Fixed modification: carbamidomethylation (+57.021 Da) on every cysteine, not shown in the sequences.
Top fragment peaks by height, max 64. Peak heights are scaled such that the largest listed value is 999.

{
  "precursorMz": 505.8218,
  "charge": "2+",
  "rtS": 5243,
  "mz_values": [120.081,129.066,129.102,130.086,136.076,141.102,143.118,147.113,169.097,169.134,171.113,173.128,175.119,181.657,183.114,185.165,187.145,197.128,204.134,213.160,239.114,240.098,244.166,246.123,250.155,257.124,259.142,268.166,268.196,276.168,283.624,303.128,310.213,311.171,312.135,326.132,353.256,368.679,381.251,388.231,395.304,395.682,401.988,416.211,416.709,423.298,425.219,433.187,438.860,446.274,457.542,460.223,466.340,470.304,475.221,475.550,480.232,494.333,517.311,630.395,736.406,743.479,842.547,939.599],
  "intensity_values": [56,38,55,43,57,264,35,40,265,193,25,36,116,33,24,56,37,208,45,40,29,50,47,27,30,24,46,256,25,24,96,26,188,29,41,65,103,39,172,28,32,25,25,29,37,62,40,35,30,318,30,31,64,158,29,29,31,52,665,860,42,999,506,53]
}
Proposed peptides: {"APVLLAGLTR": 0.99}
Modified residues: none
Calculated monoisotopic mass: 1009.6284 Da
Mass error: +0.6 ppm
Intensity explained: 81%
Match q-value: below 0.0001
Order taken from the database: G7-L8
Fragment annotation:
175.119: y1+
276.168: y2+
446.274: y4+
517.311: y5+
630.395: y6+
743.479: y7+
842.547: y8+
939.599: y9+
470.304: y9++
169.097: b2+
268.166: b3+
381.251: b4+
494.333: b5+
259.142: y2-NH3+
250.155: b3-H2O+
141.102: a2+
353.256: a4+
466.340: a5+
129.066: int(AG)
143.118: int(GL-CO)
169.134: int(PV-CO)
171.113: int(GL)
185.165: int(VL-CO)
197.128: int(PV)
213.160: int(VL)
310.213: int(PVL)
423.298: int(PVLL)

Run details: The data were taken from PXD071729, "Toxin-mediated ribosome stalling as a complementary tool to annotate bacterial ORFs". The sample material stems from Mycobacterium tuberculosis H37Rv. Enzyme: trypsin. The mass spectrometer used for acquisition was Orbitrap Eclipse.